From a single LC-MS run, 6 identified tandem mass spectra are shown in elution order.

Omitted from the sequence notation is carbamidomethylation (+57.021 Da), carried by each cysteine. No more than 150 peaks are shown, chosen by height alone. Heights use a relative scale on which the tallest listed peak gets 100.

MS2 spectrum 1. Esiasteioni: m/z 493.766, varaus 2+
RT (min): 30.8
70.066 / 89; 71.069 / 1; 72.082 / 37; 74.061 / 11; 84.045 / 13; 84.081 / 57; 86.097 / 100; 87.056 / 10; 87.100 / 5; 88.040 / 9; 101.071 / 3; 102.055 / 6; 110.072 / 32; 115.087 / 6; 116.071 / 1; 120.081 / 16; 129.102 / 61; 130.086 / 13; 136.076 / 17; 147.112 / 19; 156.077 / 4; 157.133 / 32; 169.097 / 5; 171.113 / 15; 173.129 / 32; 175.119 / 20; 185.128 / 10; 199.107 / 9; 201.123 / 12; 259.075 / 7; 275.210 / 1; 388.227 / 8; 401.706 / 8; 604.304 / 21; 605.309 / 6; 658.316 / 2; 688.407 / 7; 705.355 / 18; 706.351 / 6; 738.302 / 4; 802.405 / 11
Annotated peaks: Imm-L/I = 86.097 | Imm-P = 70.066 | Imm-V = 72.082 | a2+ = 157.133 | y5+ = 604.304 | y1+ = 175.119 | y6+ = 705.355 | int PT-CO = 171.113 | y7+ = 802.405 | Imm-T = 74.061 | Imm-N = 87.056 | b2+ = 185.128 | int PT = 199.107 | Imm-D = 88.040 | y3+ = 388.227 | y7++ = 401.706 | y5+ iso1 = 605.309 | Imm-L/I iso1 = 87.100 | Imm-P iso1 = 71.069
First choice: ALPTTDVNR 0.99
Modifications: none; Cleavages seen: 5 of 8; From protein: At5g42000 (ATORM2, Q9FHY3)

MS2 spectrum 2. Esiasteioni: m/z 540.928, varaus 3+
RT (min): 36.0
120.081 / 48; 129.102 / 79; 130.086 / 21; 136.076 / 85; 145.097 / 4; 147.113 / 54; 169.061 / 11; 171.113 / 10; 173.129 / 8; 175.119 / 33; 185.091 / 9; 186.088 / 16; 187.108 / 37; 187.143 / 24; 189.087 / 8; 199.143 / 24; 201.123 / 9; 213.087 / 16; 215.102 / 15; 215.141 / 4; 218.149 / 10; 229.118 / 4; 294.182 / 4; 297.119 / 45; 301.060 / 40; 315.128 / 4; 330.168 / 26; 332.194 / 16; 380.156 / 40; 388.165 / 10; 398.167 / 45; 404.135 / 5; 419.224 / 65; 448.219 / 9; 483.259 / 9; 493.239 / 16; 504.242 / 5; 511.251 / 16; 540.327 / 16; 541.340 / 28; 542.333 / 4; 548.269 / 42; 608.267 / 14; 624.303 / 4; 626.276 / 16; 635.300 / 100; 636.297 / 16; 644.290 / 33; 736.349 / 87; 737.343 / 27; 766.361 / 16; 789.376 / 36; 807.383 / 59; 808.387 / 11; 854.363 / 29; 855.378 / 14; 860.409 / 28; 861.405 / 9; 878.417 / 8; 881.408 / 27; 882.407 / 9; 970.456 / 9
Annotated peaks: y6+ = 635.300 | y7+ = 736.349 | y1-H2O+ = 129.102 | y4+ = 419.224 | y8+ = 807.383 | y1+ = 147.113 | b3-H2O+ = 297.119 | b4-H2O+ = 398.167 | y5+ = 548.269 | int DV-CO = 187.108 | y8-H2O+ = 789.376 | b6+ = 644.290 | y9-H2O+ = 860.409 | int TID = 330.168 | int TI-CO = 187.143 | y1-NH3+ = 130.086 | b5-H2O+ = 511.251 | b6-H2O+ = 626.276 | int GQ = 186.088 | y3+ = 332.194 | int DV = 215.102 | b2-H2O+ = 169.061 | y8+ iso1 = 808.387 | y2+ = 218.149 | int VA = 171.113 | y2-NH3+ = 201.123 | y9-H2O+ iso1 = 861.405 | int TS = 189.087 | y9+ = 878.417 | int ID = 229.118 | b3+ = 315.128 | int TI = 215.141
First choice: EGQTIDVAATSESNAK 0.99
Modifications: none; Cleavages seen: 11 of 15

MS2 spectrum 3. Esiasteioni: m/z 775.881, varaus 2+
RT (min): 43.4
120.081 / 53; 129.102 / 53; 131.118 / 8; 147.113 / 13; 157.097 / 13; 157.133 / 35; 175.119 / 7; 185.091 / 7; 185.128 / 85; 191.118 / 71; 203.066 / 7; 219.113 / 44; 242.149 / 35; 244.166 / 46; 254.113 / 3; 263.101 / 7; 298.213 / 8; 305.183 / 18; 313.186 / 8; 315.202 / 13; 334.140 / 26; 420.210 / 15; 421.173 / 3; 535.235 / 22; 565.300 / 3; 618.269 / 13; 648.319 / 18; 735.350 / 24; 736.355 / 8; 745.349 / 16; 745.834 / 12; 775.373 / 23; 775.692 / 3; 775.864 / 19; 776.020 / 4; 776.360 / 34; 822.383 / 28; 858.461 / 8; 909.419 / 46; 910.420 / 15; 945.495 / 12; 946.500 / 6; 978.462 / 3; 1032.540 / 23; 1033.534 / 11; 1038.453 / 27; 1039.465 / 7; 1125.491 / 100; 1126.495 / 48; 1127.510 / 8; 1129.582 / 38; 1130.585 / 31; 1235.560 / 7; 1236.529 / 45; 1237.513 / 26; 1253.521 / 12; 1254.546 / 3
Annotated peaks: y11+ = 1125.491 | b2+ = 185.128 | y1-H2O+ = 129.102 | y11+ iso1 = 1126.495 | y9+ = 909.419 | y12-NH3+ = 1236.529 | a2+ = 157.133 | int IQ = 242.149 | y8+ = 822.383 | y10+ = 1038.453 | y7+ = 735.350 | y5+ = 535.235 | y6+ = 648.319 | y3+ = 305.183 | y9+ iso1 = 910.420 | y4+ = 420.210 | y1+ = 147.113 | y12-H2O++ = 618.269 | y7+ iso1 = 736.355 | b3+ = 298.213 | int AIQ = 313.186 | y10+ iso1 = 1039.465 | int DS = 203.066
First choice: IAIQSESSSLDDSAK 0.99
Modifications: none; Cleavages seen: 12 of 14

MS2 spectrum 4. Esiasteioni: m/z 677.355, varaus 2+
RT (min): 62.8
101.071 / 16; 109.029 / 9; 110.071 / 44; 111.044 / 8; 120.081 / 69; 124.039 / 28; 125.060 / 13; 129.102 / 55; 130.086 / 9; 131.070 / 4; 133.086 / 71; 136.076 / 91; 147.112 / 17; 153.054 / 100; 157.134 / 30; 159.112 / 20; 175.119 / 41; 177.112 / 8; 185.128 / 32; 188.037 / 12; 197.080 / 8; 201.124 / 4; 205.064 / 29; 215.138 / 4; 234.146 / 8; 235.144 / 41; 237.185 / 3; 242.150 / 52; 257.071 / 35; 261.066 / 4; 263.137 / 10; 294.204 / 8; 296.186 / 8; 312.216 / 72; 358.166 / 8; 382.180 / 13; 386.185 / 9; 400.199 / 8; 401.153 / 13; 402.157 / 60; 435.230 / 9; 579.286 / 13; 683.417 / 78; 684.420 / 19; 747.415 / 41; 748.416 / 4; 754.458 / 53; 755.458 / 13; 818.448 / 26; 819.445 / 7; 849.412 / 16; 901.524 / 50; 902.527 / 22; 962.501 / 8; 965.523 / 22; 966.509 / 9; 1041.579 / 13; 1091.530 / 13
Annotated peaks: y7-CH4SO+ = 683.417 | Imm-F = 120.081 | y8-CH4SO+ = 754.458 | b3+ = 242.150 | y9-CH4SO+ = 901.524 | y1+ = 175.119 | y7+ = 747.415 | b2+ = 185.128 | a2+ = 157.134 | y8+ = 818.448 | y9-CH4SO+ iso1 = 902.527 | y9+ = 965.523 | y7-CH4SO+ iso1 = 684.420 | y8-CH4SO+ iso1 = 755.458 | y8+ iso1 = 819.445 | y7+ iso1 = 748.416
First choice: ALGM[+15.9949]FAGGVVLM[+15.9949]R 0.99
Modifications: oxidation on M4 and oxidation on M12; Cleavages seen: 6 of 12; From protein: Mitochondrial import receptor subunit TOM5 homolog (TOM5, Q9SD80)

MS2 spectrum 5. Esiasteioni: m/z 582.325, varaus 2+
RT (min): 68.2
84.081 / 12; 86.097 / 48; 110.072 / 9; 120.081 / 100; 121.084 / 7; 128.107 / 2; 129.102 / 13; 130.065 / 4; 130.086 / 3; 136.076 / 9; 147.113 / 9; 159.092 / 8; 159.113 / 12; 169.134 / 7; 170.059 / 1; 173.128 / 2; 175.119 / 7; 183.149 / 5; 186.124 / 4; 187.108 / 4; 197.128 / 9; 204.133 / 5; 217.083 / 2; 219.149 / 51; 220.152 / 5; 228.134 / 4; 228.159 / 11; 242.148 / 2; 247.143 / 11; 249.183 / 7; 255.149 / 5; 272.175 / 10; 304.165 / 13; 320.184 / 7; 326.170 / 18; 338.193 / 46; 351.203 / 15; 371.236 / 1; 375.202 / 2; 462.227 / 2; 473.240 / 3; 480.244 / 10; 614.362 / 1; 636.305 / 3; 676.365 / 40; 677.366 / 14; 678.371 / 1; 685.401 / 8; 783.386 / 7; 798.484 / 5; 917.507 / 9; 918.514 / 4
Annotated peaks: Imm-F = 120.081 | a2+ = 219.149 | Imm-L/I = 86.097 | y6+ = 676.365 | int PVE = 326.170 | y3+ = 351.203 | y6+ iso1 = 677.366 | y1-H2O+ = 129.102 | b3+ = 304.165 | Imm-K-NH3 = 84.081 | b2+ = 247.143 | y4+ = 480.244 | y9+ = 917.507 | int PV = 197.128 | y1+ = 147.113 | int PV-CO = 169.134 | Imm-F iso1 = 121.084 | a2+ iso1 = 220.152 | y2+ = 204.133 | y2-NH3+ = 187.108 | y2-H2O+ = 186.124 | int VGA = 228.134 | y9+ iso1 = 918.514 | int PVEF = 473.240 | y1-NH3+ = 130.086 | b4+ = 375.202 | int GAI = 242.148 | y6+ iso2 = 678.371
First choice: FVGAIPVEFGK 0.99
Modifications: none; Cleavages seen: 8 of 10

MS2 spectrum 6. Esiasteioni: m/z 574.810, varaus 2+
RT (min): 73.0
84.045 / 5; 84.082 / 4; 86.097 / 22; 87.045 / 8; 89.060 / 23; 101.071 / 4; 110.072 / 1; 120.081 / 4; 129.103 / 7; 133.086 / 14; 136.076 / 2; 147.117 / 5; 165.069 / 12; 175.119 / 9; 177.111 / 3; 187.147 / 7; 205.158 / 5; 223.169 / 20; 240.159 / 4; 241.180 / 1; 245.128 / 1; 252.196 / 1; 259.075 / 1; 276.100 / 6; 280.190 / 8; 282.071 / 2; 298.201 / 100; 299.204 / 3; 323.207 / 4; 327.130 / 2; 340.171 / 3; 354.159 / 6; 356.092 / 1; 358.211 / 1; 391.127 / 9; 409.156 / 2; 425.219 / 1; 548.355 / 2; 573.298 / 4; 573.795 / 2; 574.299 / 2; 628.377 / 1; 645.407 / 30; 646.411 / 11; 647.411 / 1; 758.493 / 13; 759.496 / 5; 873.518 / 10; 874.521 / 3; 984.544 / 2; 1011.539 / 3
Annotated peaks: y5+ = 645.407 | Imm-L/I = 86.097 | y6+ = 758.493 | y5+ iso1 = 646.411 | y7+ = 873.518 | y1+ = 175.119 | b3+ = 391.127 | b2+ = 276.100 | y6+ iso1 = 759.496 | Imm-Q-NH3 = 84.045 | Imm-F = 120.081 | y5++ = 323.207 | Imm-Q = 101.071 | y7+ iso1 = 874.521 | b3-CH4SO+ = 327.130 | y4+ = 548.355 | y8-NH3+ = 984.544 | int LPF = 358.211 | y5+ iso2 = 647.411 | b2-NH3+ = 259.075 | y5-NH3+ = 628.377
First choice: M[+15.9949]QDLPFLLR 0.99
Modifications: oxidation on M1; Cleavages seen: 5 of 8

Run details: organism=Arabidopsis thaliana. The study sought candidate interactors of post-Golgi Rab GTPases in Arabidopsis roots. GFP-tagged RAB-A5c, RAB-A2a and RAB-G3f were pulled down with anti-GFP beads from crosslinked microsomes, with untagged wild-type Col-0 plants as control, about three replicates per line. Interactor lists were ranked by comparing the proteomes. Recorded for this sample: strain: Col-0; material: roots; treatment: naphthyl acetic acid; dose: 5 µM; time: 3 days after treatment (17 days growth); medium: 0.3x Murashige and Skoog, 1% sucrose, liquid; extract: anti-GFP co-immunoprecipitation of crosslinked microsomes. Protease: trypsin. The mass spectrometer was Q Exactive.